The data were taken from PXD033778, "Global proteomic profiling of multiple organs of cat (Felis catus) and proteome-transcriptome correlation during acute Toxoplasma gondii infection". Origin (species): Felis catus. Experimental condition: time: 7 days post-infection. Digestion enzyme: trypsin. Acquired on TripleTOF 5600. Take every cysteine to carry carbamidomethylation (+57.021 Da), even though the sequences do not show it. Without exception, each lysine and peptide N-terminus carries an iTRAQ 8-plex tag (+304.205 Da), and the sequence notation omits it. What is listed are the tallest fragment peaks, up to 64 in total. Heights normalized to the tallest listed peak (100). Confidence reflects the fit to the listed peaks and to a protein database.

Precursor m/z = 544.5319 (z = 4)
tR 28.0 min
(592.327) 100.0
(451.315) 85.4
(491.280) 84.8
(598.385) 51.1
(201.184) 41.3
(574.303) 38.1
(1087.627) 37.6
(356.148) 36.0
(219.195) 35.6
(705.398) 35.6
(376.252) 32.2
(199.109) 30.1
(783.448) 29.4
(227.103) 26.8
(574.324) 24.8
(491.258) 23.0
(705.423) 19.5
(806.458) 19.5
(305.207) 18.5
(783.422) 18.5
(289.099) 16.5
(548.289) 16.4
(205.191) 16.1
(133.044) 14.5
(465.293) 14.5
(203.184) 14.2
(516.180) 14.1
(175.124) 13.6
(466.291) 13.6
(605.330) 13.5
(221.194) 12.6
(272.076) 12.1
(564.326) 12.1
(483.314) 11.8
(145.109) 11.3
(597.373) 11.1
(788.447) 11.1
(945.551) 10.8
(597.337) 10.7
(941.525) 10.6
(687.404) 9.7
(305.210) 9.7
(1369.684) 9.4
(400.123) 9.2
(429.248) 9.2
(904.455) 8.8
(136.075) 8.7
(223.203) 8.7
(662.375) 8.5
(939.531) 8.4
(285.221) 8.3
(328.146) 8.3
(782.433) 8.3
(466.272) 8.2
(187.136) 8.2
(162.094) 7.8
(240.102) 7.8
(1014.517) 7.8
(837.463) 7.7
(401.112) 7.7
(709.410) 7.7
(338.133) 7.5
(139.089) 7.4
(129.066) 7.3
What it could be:
1) ADTLTPEECQQFK (99%)
Elemental formula: C80[13C]14H151N23[15N]2O31S | Calculated mass: 2174.1139 Da | Explained intensity: 46% | Cleavages seen: 8 of 12 | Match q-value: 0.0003 | Protein match: Septin (SEPTIN7, A0ABI7WMC4) | Residues: 196-208 | Neutral mass: 2174.098 Da
Matched peaks:
imm. C(cam) 133.044
int PEE-H2O 338.133
int PEE 356.148
b1 376.252
y1 451.315
b2 491.280
int PEEC 516.180
a3 564.326
b3-H2O 574.324
b3 592.327
y2 598.385
b4-H2O 687.404
b4 705.398
y3-NH3 709.410
b5-H2O 788.447
b5 806.458
y4-NH3 837.463
y5 1014.517
y8 1369.684